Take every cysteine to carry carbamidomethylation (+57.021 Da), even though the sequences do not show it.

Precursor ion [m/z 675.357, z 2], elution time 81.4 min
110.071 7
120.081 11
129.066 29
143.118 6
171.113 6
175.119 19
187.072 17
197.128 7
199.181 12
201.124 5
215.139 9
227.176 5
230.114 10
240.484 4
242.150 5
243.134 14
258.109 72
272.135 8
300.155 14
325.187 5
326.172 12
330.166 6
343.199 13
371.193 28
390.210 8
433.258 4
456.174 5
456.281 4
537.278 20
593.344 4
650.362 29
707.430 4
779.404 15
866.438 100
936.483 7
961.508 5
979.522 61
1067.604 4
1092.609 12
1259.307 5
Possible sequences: {"AGQ[Deamidated]LLSELFTNR": 0.80, "AGQ[Deamidated]LISELFTNR": 0.15}
Observed mass: 1348.699 Da
Labelled peaks for the first candidate:
120.081  Imm-F
129.066  b2
175.119  y1
187.072  internal GQ[Deamidated]
199.181  internal LL-CO
201.124  internal LS
215.139  internal Q[Deamidated]L-CO
227.176  internal LL
230.114  a3
243.134  internal Q[Deamidated]L
258.109  b3
272.135  y2-NH3
300.155  internal GQ[Deamidated]L
330.166  internal LSE
343.199  a4
371.193  b4
390.210  y3
537.278  y4
650.362  y5
779.404  y6
866.438  y7
961.508  y8-H2O
979.522  y8
1092.609  y9

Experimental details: Origin (species): Homo sapiens. The sample: clinical group: histologically normal; time: adult; material: liver; extract: basic reversed-phase peptide fractionation; method: basic reversed-phase fractionation, LTQ Orbitrap Elite; fraction: 01. Proteins were cut into peptides with trypsin. Precursor fragmentation: HCD.